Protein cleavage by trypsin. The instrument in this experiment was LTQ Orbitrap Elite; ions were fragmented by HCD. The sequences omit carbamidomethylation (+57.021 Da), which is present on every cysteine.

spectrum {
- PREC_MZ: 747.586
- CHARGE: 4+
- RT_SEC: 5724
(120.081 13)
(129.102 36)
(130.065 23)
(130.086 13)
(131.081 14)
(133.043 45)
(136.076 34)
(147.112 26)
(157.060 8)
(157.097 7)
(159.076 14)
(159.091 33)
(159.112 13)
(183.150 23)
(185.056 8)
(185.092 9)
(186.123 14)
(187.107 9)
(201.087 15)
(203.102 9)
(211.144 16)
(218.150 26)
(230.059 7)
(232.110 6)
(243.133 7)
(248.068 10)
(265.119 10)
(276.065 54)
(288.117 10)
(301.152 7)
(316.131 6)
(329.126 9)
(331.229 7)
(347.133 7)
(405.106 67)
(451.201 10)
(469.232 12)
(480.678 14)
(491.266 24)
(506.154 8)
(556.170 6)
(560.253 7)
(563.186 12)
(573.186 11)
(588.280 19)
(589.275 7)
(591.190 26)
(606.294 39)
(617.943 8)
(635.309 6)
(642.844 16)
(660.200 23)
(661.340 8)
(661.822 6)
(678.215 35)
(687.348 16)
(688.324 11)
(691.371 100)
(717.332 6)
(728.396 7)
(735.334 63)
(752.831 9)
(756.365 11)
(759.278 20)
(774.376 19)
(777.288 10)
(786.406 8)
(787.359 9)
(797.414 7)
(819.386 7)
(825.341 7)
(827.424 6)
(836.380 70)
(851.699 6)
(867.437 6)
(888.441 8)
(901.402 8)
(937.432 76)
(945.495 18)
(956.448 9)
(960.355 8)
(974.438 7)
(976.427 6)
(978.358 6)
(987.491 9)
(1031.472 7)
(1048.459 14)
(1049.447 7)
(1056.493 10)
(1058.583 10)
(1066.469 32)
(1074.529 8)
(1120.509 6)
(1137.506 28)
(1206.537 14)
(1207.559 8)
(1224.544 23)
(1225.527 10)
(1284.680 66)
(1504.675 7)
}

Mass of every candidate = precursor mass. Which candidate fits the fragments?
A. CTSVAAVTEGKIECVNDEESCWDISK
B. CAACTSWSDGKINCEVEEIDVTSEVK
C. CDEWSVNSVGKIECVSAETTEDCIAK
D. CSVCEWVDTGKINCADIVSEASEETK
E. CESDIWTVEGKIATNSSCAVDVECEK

(C)
For the b and y ions, the match counts are 2 for A, 1 for B, 20 for C, 4 for D and 1 for E.

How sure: 99%
Peak annotations:
147.112 → y1
218.150 → y2
331.229 → y3
491.266 → y4
606.294 → y5
735.334 → y6
836.380 → y7
937.432 → y8
1066.469 → y9
1137.506 → y10
1224.544 → y11
276.065 → b2
405.106 → b3
591.190 → b4
678.215 → b5
777.288 → b6
978.358 → b8
688.324 → b12(2+)
1504.675 → b13
752.831 → b13(2+)
129.102 → y1-H2O
130.086 → y1-NH3
588.280 → y5-H2O
589.275 → y5-NH3
717.332 → y6-H2O
1048.459 → y9-H2O
1049.447 → y9-NH3
560.253 → y10-H2O(2+)
1206.537 → y11-H2O
573.186 → b4-H2O
660.200 → b5-H2O
759.278 → b6-H2O
960.355 → b8-H2O
133.043 → a1
248.068 → a2
131.081 → int. SA-CO
157.097 → int. VG
159.076 → int. SA
159.112 → int. SV-CO
185.092 → int. TT-H2O
186.123 → int. GK
187.107 → int. SV
201.087 → int. AE
203.102 → int. TT
243.133 → int. IE
288.117 → int. SAE
301.152 → int. SVN
316.131 → int. EW
506.154 → int. TEDC
159.091 → immonium W